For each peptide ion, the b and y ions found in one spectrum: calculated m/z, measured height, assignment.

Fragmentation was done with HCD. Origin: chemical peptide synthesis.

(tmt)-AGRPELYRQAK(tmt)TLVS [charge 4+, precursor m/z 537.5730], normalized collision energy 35
{"mz": 205.118, "int": 12.50} = y(2)
{"mz": 257.669, "int": 100.00} = b(3)^2+
{"mz": 370.716, "int": 25.00} = b(5)^2+
{"mz": 391.563, "int": 25.00} = b(8)^3+
{"mz": 648.391, "int": 25.00} = b(13)^3+
{"mz": 704.430, "int": 25.00} = y(10)^2+
{"mz": 817.477, "int": 50.00} = y(12)^2+

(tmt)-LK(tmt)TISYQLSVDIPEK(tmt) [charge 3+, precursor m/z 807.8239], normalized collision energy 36
{"mz": 301.689, "int": 11.00} = y(3)^2+
{"mz": 343.254, "int": 3.00} = b(1)
{"mz": 350.760, "int": 2.00} = b(2)^2+
{"mz": 376.276, "int": 24.00} = y(1)
{"mz": 401.284, "int": 6.00} = b(3)^2+
{"mz": 457.826, "int": 10.00} = b(4)^2+
{"mz": 501.342, "int": 17.00} = b(5)^2+
{"mz": 505.318, "int": 9.00} = y(2)
{"mz": 582.873, "int": 18.01} = b(6)^2+
{"mz": 602.371, "int": 100.00} = y(3)
{"mz": 646.903, "int": 74.02} = b(7)^2+
{"mz": 700.512, "int": 2.00} = b(2)
{"mz": 703.445, "int": 30.00} = b(8)^2+
{"mz": 715.455, "int": 21.00} = y(4)
{"mz": 746.961, "int": 24.00} = b(9)^2+
{"mz": 796.495, "int": 3.00} = b(10)^2+
{"mz": 801.560, "int": 4.00} = b(3)
{"mz": 830.482, "int": 21.00} = y(5)
{"mz": 854.008, "int": 50.00} = b(11)^2+
{"mz": 910.550, "int": 2.00} = b(12)^2+
{"mz": 914.644, "int": 5.00} = b(4)
{"mz": 929.551, "int": 9.00} = y(6)
{"mz": 1001.676, "int": 7.00} = b(5)
{"mz": 1016.583, "int": 15.00} = y(7)
{"mz": 1129.667, "int": 5.00} = y(8)
{"mz": 1164.739, "int": 6.00} = b(6)
{"mz": 1257.725, "int": 1.00} = y(9)
{"mz": 1292.798, "int": 7.00} = b(7)
{"mz": 1405.882, "int": 2.00} = b(8)
{"mz": 1492.914, "int": 1.00} = b(9)
{"mz": 1707.009, "int": 3.00} = b(11)

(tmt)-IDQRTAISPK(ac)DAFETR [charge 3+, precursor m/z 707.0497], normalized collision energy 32
{"mz": 175.119, "int": 15.00} = y(1)
{"mz": 276.167, "int": 58.98} = y(2)
{"mz": 343.254, "int": 5.00} = b(1)
{"mz": 371.724, "int": 8.00} = b(4)^2+
{"mz": 422.248, "int": 2.00} = b(5)^2+
{"mz": 457.766, "int": 3.00} = b(6)^2+
{"mz": 458.281, "int": 99.02} = b(2)
{"mz": 503.254, "int": 16.00} = y(8)^2+
{"mz": 514.309, "int": 5.00} = b(7)^2+
{"mz": 546.770, "int": 5.00} = y(9)^2+
{"mz": 552.278, "int": 3.00} = y(4)
{"mz": 557.825, "int": 14.00} = b(8)^2+
{"mz": 586.340, "int": 2.00} = b(3)
{"mz": 623.315, "int": 41.99} = y(5)
{"mz": 691.404, "int": 8.00} = b(10)^2+
{"mz": 738.342, "int": 7.00} = y(6)
{"mz": 748.917, "int": 71.00} = b(11)^2+
{"mz": 784.436, "int": 18.99} = b(12)^2+
{"mz": 831.434, "int": 100.00} = y(14)^2+
{"mz": 857.970, "int": 11.00} = b(13)^2+
{"mz": 888.947, "int": 5.00} = y(15)^2+
{"mz": 922.491, "int": 36.01} = b(14)^2+
{"mz": 973.015, "int": 4.00} = b(15)^2+
{"mz": 1005.500, "int": 18.01} = y(8)
{"mz": 1027.610, "int": 2.00} = b(7)
{"mz": 1092.532, "int": 10.00} = y(9)
{"mz": 1114.642, "int": 2.00} = b(8)
{"mz": 1276.653, "int": 2.00} = y(11)
{"mz": 1377.701, "int": 2.00} = y(12)

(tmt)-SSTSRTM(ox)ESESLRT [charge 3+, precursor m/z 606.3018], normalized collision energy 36
{"mz": 120.066, "int": 23.07} = y(1)
{"mz": 276.167, "int": 15.38} = y(2)
{"mz": 317.202, "int": 15.38} = b(1)
{"mz": 374.711, "int": 76.90} = b(5)^2+
{"mz": 389.251, "int": 15.38} = y(3)
{"mz": 404.234, "int": 15.38} = b(2)
{"mz": 425.235, "int": 15.38} = b(6)^2+
{"mz": 476.283, "int": 84.62} = y(4)
{"mz": 505.282, "int": 46.14} = b(3)
{"mz": 563.274, "int": 30.76} = b(8)^2+
{"mz": 592.314, "int": 69.24} = b(4)
{"mz": 605.325, "int": 38.45} = y(5)
{"mz": 671.311, "int": 61.52} = b(10)^2+
{"mz": 692.357, "int": 100.00} = y(6)
{"mz": 714.827, "int": 69.24} = b(11)^2+
{"mz": 750.852, "int": 7.69} = y(13)^2+
{"mz": 771.369, "int": 23.07} = b(12)^2+
{"mz": 821.400, "int": 53.86} = y(7)
{"mz": 968.435, "int": 7.69} = y(8)

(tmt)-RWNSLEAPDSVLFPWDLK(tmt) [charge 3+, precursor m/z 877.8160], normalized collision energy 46
{"mz": 343.700, "int": 6.00} = b(3)^2+
{"mz": 376.276, "int": 75.98} = y(1)
{"mz": 386.271, "int": 18.01} = b(1)
{"mz": 387.216, "int": 18.99} = b(4)^2+
{"mz": 443.758, "int": 8.00} = b(5)^2+
{"mz": 444.263, "int": 9.00} = y(5)^2+
{"mz": 489.360, "int": 100.00} = y(2)
{"mz": 508.280, "int": 77.00} = b(6)^2+
{"mz": 543.798, "int": 46.00} = b(7)^2+
{"mz": 592.325, "int": 7.00} = b(8)^2+
{"mz": 604.387, "int": 42.99} = y(3)
{"mz": 649.838, "int": 79.00} = b(9)^2+
{"mz": 693.354, "int": 17.00} = b(10)^2+
{"mz": 773.426, "int": 10.00} = b(4)
{"mz": 790.466, "int": 22.00} = y(4)
{"mz": 886.510, "int": 12.00} = b(5)
{"mz": 887.519, "int": 37.01} = y(5)
{"mz": 1015.552, "int": 50.98} = b(6)
{"mz": 1086.589, "int": 17.00} = b(7)
{"mz": 1298.669, "int": 21.00} = b(9)

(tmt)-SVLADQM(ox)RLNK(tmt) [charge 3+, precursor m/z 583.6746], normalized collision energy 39
{"mz": 317.202, "int": 50.00} = b(1)
{"mz": 376.276, "int": 39.99} = y(1)
{"mz": 380.256, "int": 30.00} = y(4)^2+
{"mz": 416.271, "int": 60.01} = b(2)
{"mz": 490.319, "int": 70.02} = y(2)
{"mz": 517.803, "int": 30.00} = y(6)^2+
{"mz": 529.355, "int": 60.01} = b(3)
{"mz": 600.392, "int": 39.99} = b(4)
{"mz": 603.403, "int": 39.99} = y(3)
{"mz": 715.419, "int": 100.00} = b(5)

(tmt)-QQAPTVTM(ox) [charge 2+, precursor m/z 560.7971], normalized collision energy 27
{"mz": 166.053, "int": 45.00} = y(1)
{"mz": 267.101, "int": 100.00} = y(2)
{"mz": 557.324, "int": 33.01} = b(3)
{"mz": 564.270, "int": 14.00} = y(5)
{"mz": 755.425, "int": 20.00} = b(5)
{"mz": 854.493, "int": 79.00} = b(6)
{"mz": 955.541, "int": 27.00} = b(7)

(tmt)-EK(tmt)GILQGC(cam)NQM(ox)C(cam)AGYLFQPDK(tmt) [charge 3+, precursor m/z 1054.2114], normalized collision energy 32
{"mz": 359.213, "int": 4.00} = b(1)
{"mz": 376.276, "int": 46.00} = y(1)
{"mz": 443.792, "int": 3.00} = b(4)^2+
{"mz": 491.303, "int": 5.00} = y(2)
{"mz": 500.334, "int": 6.00} = b(5)^2+
{"mz": 564.363, "int": 7.00} = b(6)^2+
{"mz": 588.355, "int": 100.00} = y(3)
{"mz": 592.874, "int": 2.00} = b(7)^2+
{"mz": 672.889, "int": 5.00} = b(8)^2+
{"mz": 716.414, "int": 20.00} = y(4)
{"mz": 729.911, "int": 12.00} = b(9)^2+
{"mz": 793.940, "int": 27.00} = b(10)^2+
{"mz": 863.482, "int": 34.01} = y(5)
{"mz": 867.458, "int": 12.00} = b(11)^2+
{"mz": 886.576, "int": 9.00} = b(4)
{"mz": 947.473, "int": 12.00} = b(12)^2+
{"mz": 976.567, "int": 20.00} = y(6)
{"mz": 982.991, "int": 11.00} = b(13)^2+
{"mz": 999.660, "int": 10.00} = b(5)
{"mz": 1011.502, "int": 14.00} = b(14)^2+
{"mz": 1093.034, "int": 17.00} = b(15)^2+
{"mz": 1127.719, "int": 10.00} = b(6)
{"mz": 1139.630, "int": 7.00} = y(7)
{"mz": 1149.576, "int": 8.00} = b(16)^2+
{"mz": 1184.740, "int": 3.00} = b(7)
{"mz": 1196.651, "int": 15.00} = y(8)
{"mz": 1223.110, "int": 6.00} = b(17)^2+
{"mz": 1267.688, "int": 5.00} = y(9)
{"mz": 1287.139, "int": 5.00} = b(18)^2+
{"mz": 1427.719, "int": 4.00} = y(10)
{"mz": 1458.814, "int": 3.00} = b(9)

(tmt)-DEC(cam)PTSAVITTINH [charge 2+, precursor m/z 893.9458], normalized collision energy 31
{"mz": 156.077, "int": 100.00} = y(1)
{"mz": 270.120, "int": 86.13} = y(2)
{"mz": 345.197, "int": 16.66} = b(1)
{"mz": 383.204, "int": 22.22} = y(3)
{"mz": 474.240, "int": 11.11} = b(2)
{"mz": 484.251, "int": 16.66} = y(4)
{"mz": 585.299, "int": 22.22} = y(5)
{"mz": 634.270, "int": 22.22} = b(3)
{"mz": 698.383, "int": 11.11} = y(6)
{"mz": 832.371, "int": 5.55} = b(5)
{"mz": 919.403, "int": 13.89} = b(6)
{"mz": 990.440, "int": 50.00} = b(7)
{"mz": 1089.508, "int": 77.78} = b(8)
{"mz": 1153.621, "int": 2.78} = y(11)
{"mz": 1202.592, "int": 38.89} = b(9)
{"mz": 1303.640, "int": 13.89} = b(10)
{"mz": 1404.688, "int": 5.55} = b(11)
{"mz": 1517.772, "int": 8.33} = b(12)
{"mz": 1631.815, "int": 13.89} = b(13)